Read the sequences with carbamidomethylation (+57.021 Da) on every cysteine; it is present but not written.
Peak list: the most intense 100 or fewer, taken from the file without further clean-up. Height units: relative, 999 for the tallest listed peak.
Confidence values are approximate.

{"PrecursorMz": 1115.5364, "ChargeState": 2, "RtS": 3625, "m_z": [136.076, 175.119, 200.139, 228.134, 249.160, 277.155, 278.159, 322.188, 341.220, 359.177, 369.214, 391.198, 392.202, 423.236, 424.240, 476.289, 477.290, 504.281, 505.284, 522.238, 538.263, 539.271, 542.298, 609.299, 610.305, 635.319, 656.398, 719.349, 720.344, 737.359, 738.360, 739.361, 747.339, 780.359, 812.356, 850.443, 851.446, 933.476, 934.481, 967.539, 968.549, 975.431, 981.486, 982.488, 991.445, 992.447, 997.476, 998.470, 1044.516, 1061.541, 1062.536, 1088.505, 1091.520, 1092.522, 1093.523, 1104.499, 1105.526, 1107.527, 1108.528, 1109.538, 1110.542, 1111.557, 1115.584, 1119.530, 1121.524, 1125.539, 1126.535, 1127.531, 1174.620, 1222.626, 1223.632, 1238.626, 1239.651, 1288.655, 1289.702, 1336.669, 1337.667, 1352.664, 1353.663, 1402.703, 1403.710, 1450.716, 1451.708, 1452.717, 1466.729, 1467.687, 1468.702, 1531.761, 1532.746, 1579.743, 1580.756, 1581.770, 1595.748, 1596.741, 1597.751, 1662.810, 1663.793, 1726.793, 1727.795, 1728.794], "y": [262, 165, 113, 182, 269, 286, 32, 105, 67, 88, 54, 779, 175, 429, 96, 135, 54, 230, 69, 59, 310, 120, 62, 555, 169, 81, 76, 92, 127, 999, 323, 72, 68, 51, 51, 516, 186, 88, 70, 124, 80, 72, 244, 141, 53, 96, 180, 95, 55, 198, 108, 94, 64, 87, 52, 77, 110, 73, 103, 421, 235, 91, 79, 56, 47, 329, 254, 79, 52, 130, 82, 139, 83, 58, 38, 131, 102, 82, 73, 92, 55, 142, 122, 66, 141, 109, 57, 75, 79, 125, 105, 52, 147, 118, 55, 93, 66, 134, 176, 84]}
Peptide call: YLNLMENNIQM[Oxidation]IQADTFR
Estimated probability: 0.95
Modified residues: oxidation on M11; Formula: C96H152N26O31S2; Matched intensity: 70%; Backbone bonds with an ion: 15 of 17; Source protein: Leucine-rich repeat-containing protein 4 (LRRC4, Q9HBW1); Position in protein: 79-96; Protein's organism: Homo sapiens
Explained peaks: 136.076 (Imm-Y) | 175.119 (y1) | 200.139 (internal LN-CO) | 228.134 (internal LN) | 249.160 (a2) | 277.155 (b2) | 278.159 (b2 isotope) | 322.188 (y2) | 341.220 (internal LNL) | 359.177 (internal NLM) | 391.198 (b3) | 392.202 (b3 isotope) | 423.236 (y3) | 424.240 (y3 isotope) | 476.289 (a4) | 477.290 (a4 isotope) | 504.281 (b4) | 505.284 (b4 isotope) | 538.263 (y4) | 539.271 (y4 isotope) | 609.299 (y5) | 610.305 (y5 isotope) | 635.319 (b5) | 719.349 (y6-H2O) | 737.359 (y6) | 738.360 (y6 isotope) | 739.361 (y6 2nd isotope) | 747.339 (b6-NH3) | 850.443 (y7) | 851.446 (y7 isotope) | 933.476 (y8-CH4SO) | 934.481 (y8-CH4SO isotope) | 975.431 (b8-NH3) | 992.447 (b8) | 997.476 (y8) | 1061.541 (y9-CH4SO) | 1062.536 (y9-CH4SO isotope) | 1088.505 (b9-NH3) | 1105.526 (b9) | 1107.527 (y9-H2O) | 1125.539 (y9) | 1126.535 (y9 isotope) | 1127.531 (y9 2nd isotope) | 1174.620 (y10-CH4SO) | 1238.626 (y10) | 1352.664 (y11) | 1353.663 (y11 isotope) | 1402.703 (y12-CH4SO) | 1403.710 (y12-CH4SO isotope) | 1531.761 (y13-CH4SO) | 1595.748 (y13) | 1596.741 (y13 isotope) | 1597.751 (y13 2nd isotope) | 1726.793 (y14) | 1727.795 (y14 isotope) | 1728.794 (y14 2nd isotope)

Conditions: The specimen is from Homo sapiens. The enzyme used for digestion was trypsin. MS/MS fragmentation: HCD.